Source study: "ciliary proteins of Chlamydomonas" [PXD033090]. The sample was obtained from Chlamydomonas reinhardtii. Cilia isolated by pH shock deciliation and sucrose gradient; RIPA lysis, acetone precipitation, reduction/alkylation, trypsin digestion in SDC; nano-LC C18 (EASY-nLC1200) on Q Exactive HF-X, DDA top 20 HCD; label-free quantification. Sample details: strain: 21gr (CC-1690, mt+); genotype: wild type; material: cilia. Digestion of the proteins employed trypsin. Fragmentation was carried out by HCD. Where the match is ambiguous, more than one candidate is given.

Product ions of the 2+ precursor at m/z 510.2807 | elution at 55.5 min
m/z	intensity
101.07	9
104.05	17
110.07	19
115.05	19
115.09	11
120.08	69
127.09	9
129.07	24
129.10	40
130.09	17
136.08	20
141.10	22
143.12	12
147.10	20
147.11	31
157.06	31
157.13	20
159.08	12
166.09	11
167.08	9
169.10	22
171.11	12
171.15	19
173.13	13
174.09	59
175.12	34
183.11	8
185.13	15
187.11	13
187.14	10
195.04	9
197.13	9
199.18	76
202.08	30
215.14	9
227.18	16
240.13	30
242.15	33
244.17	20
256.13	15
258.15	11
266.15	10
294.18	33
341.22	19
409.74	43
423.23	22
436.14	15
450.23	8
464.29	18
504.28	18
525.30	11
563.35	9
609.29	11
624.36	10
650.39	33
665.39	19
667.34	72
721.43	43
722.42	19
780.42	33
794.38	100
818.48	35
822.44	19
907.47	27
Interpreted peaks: y1 147.11; y2 294.18; y4 464.29; y5 563.35; y6 650.39; y7 721.43; y8 818.48; y8 2+ 409.74; b2 202.08; y1-H2O 129.10; y1-NH3 130.09; a2 174.09; int ASV-H2O 240.13; int SPA 256.13; int ASV 258.15; int PASVGL 525.30; immonium F 120.08
Likeliest peptide: NSPASVGLFK (prob. 0.99)
Mods: none; Precursor mass error: +2.1 ppm; Bonds covered: 7 of 9; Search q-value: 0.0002; Source protein: Uncharacterized protein (CHLRE_12g555950v5, A0A2K3D5V4); Position in protein: 27-36; Taxon: Chlamydomonas reinhardtii; Measured neutral mass: 1018.547 Da; Residues whose order the peaks leave open: N1-S2, G7-L8